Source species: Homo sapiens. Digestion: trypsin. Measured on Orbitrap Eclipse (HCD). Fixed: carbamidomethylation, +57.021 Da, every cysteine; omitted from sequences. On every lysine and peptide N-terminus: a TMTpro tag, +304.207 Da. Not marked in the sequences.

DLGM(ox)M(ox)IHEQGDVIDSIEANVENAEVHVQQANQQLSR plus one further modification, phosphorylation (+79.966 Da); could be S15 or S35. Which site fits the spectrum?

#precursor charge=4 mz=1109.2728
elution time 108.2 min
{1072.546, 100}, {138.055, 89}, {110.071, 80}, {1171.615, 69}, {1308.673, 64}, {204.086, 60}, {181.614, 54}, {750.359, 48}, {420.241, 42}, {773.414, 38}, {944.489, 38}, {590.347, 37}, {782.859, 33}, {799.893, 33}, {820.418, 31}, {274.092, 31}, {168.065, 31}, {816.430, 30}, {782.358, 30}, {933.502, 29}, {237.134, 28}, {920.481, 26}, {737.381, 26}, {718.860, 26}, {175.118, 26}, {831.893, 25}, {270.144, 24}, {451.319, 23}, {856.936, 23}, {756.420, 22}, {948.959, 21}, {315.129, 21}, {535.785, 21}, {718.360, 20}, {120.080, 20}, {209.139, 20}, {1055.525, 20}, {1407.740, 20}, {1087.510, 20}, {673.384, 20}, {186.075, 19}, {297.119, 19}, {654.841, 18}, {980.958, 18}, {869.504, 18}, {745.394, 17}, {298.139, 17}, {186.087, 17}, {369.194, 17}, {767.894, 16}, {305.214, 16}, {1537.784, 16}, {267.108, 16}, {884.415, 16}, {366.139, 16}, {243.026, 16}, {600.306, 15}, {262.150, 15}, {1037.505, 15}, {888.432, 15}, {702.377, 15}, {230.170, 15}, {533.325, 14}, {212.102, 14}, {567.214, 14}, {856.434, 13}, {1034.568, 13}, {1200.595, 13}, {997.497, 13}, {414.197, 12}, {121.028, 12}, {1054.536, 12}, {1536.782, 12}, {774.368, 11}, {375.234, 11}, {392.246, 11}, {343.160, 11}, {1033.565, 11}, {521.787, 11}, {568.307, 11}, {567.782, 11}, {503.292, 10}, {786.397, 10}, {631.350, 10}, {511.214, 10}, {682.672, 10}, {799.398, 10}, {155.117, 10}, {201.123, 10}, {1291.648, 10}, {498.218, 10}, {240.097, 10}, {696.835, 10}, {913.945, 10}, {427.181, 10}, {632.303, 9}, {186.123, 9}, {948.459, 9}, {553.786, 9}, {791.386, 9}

Modified at S15: DLGM(ox)M(ox)IHEQGDVIDS(ph)IEANVENAEVHVQQANQQLSR. It is S15, and not S35, that fits y9 at 1072.546, y10 at 1171.615 and y11 at 1308.673.

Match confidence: very strong
Peak annotations: 1072.546 (y9) | 110.071 (imm H) | 1171.615 (y10) | 1308.673 (y11) | 420.241 (b1) | 944.489 (y8) | 590.347 (b3) | 782.859 (b11^2 13C) | 820.418 (b5-CH4SO) | 816.430 (y7) | 782.358 (b11^2) | 933.502 (b6-CH4SO) | 737.381 (b4) | 175.118 (y1) | 831.893 (b12^2) | 315.129 (int EQG) | 1055.525 (y9-NH3) | 1407.740 (y12) | 673.384 (b4-CH4SO) | 297.119 (int EQG-H2O) | 654.841 (y11^2) | 745.394 (y6) | 305.214 (tag ion) | 1537.784 (y13 13C) | 884.415 (b5) | 262.150 (y2) | 888.432 (b13^2) | 533.325 (b2) | 997.497 (b6) | 414.197 (int EANV) | 1054.536 (y9-H2O) | 1536.782 (y13) | 375.234 (y3) | 392.246 (a1) | 343.160 (int NVE) | 567.782 (b7^2) | 503.292 (y4) | 631.350 (y5) | 799.398 (y7-NH3) | 1291.648 (y11-NH3) | 632.303 (b8^2)